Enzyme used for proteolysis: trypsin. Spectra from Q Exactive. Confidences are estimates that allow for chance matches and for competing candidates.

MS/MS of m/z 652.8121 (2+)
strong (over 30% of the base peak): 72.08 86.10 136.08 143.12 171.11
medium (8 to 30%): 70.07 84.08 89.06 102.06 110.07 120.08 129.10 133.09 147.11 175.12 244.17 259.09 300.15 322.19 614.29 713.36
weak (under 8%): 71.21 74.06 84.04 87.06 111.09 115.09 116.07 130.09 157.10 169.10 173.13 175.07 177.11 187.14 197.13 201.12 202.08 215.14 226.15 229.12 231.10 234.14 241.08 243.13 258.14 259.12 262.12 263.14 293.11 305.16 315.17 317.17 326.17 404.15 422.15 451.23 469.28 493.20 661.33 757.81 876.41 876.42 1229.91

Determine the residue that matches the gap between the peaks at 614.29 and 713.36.
The step is 99.07; valine (V) has residue mass 99.07 and matches it.

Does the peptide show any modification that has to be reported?
None.

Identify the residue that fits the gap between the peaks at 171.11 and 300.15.
Observed difference: 129.04. Matching residue: glutamate (E). Residue mass: 129.04.

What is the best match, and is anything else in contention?
AVEEYVYEFR (0.99)

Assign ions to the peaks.
72.08 V immonium
84.04 E-H2O immonium
102.06 E immonium
120.08 F immonium
136.08 Y immonium
143.12 a2
171.11 b2
175.12 y1
201.12 int(VE-CO)
229.12 int(VE)
231.10 int(EE-CO)
241.08 int(EE-H2O)
259.09 int(EE)
263.14 int(YV)
293.11 int(EY)
300.15 b3
305.16 y2-NH3
322.19 y2
404.15 int(EEY-H2O)
422.15 int(EEY)
451.23 y3
614.29 y4
713.36 y5
876.42 y6

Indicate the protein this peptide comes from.
Heat shock protein 105 kDa (HSPH1, Q92598), residues 637 to 646.

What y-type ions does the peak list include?
y1, y2, y3, y4, y5 and y6.

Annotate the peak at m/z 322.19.
m/z 322.19 is due to y2, that is, the last 2 residues (FR), charge 1+.